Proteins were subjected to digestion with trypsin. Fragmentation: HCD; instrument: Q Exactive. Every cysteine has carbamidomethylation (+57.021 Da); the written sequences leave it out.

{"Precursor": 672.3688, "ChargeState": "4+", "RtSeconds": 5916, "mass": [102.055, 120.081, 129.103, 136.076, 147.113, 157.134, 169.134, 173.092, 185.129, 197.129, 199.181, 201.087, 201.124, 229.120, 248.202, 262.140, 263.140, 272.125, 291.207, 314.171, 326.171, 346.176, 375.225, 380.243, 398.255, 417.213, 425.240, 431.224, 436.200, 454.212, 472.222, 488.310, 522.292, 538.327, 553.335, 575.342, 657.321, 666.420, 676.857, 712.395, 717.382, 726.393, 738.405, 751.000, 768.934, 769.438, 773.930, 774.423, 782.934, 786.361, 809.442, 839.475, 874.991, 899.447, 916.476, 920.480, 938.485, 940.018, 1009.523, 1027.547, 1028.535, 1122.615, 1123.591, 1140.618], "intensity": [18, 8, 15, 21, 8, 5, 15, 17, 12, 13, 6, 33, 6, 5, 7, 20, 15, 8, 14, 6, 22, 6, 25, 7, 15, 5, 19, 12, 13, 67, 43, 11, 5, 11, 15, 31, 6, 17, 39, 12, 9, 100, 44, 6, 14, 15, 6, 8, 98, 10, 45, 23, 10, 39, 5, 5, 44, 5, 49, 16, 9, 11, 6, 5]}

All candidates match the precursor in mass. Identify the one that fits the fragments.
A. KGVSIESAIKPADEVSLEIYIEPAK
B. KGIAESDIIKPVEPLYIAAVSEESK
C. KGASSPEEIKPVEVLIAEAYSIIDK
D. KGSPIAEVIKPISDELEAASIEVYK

Choice C (KGASSPEEIKPVEVLIAEAYSIIDK). Series b and y, matched ions: 1 for A, 1 for B, 21 for C and 8 for D.

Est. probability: 99%
Peak identities:
y1	147.113
y2	262.140
y3	375.225
y4	488.310
y5	575.342
y6	738.405
y7	809.442
y8	938.485
y9	1009.523
y10	1122.615
b5	431.224
b7	657.321
b8	786.361
b9	899.447
b10	1027.547
b13 2+	676.857
b14 2+	726.393
b15 2+	782.934
b15 3+	522.292
b16 2+	839.475
b17 2+	874.991
y1-H2O	129.103
y8-H2O	920.480
b3-H2O 2+	120.081
b14-H2O 2+	717.382
b15-H2O 2+	773.930
b15-NH3 2+	774.423
int. IA-CO	157.134
int. PV-CO	169.134
int. AE-CO	173.092
int. IA	185.129
int. PV	197.129
int. AE	201.087
int. SI	201.124
int. VE	229.120
int. SSP	272.125
int. IAE	314.171
int. PVE	326.171
int. PVEV	425.240
int. PVEVL	538.327
imm. E	102.055
imm. Y	136.076